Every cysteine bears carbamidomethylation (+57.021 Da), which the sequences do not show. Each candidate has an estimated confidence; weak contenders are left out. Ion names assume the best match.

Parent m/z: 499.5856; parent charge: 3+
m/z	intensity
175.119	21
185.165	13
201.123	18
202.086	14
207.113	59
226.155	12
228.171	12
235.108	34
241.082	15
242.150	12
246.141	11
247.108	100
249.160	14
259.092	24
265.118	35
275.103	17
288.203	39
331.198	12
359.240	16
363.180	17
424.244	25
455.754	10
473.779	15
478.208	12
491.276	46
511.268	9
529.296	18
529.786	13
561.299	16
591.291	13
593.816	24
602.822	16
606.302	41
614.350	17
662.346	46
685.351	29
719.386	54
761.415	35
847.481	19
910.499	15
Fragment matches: y4^2 246.14, a2 265.12, b2-H2O 275.10, y7^2 424.24, y8^2 473.78, y4 491.28, y9-H2O^2 529.30, y9-NH3^2 529.79, y10-H2O^2 593.82, y10^2 602.82, y5 606.30, y6 719.39, y7 847.48
Best match: EYEEVKLDGMRK
Confidence: confident, 99%
Not ruled out: n/a
Chemical formula: C64H105N17O22S
Mass error: +0.6 ppm
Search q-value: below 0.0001
Organism: Ruegeria pomeroyi
Observed mass: 1495.735 Da
Residues the ladder does not order: E1-Y2, G9-K12
Probably mixed in: AYVTSDALR (2+, m/z 498.26): y1 175.12, b2 235.11, y2 288.20, y3 359.24, y5 561.30, y6 662.35, y7 761.42

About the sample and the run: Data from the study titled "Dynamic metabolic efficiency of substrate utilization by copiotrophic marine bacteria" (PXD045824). The study's record names Alteromonas macleodii and Ruegeria pomeroyi DSS-3. Recorded for this sample: strain: DSS-3; material: cells; medium: glucose + acetate. Digested with trypsin. The instrument in this experiment was Orbitrap Fusion.